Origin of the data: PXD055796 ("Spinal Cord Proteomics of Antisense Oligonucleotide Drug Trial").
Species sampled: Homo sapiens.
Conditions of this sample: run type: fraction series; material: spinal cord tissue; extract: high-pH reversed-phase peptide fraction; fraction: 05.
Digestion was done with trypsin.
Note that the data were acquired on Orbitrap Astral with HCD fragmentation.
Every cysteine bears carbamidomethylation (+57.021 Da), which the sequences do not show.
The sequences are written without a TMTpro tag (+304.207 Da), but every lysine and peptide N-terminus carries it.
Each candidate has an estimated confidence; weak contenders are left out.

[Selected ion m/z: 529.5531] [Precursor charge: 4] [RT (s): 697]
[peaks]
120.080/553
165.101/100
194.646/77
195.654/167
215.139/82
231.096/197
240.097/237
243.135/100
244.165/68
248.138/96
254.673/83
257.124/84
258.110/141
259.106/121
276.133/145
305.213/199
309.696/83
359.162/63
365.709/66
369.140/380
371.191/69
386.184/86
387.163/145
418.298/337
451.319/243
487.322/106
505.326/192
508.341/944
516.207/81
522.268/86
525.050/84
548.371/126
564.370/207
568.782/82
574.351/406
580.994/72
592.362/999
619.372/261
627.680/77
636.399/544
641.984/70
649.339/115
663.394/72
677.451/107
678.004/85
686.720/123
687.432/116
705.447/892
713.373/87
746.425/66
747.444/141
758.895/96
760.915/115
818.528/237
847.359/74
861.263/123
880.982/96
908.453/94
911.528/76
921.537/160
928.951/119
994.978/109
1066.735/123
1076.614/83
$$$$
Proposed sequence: ISSLLEEQFQQGK 99%
Formula: C82[13C]14H157N19[15N]4O29; Monoisotopic mass: 2114.1869 Da; Precursor mass error: -1.7 ppm; Share of listed intensity explained: 66%; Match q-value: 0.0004; Species: Homo sapiens; Precursor neutral mass: 2114.183 Da
Peaks accounted for: 120.080 immonium F, 215.139 LE-28 internal, 240.097 EQ-18 internal, 243.135 LE internal, 248.138 QF-28 internal, 254.673 y2^2+, 257.124 QQ internal, 258.110 EQ internal, 276.133 QF internal, 305.213 intact tag, 418.298 b1, 451.319 y1, 487.322 b2-18, 505.326 b2, 508.341 y2, 525.050 p-18^4+, 564.370 a3, 574.351 b3-18, 592.362 b3, 619.372 y3-17, 636.399 y3, 649.339 y8^2+, 677.451 a4, 687.432 b4-18, 705.447 b4, 818.528 b5, 911.528 y5, 1076.614 b7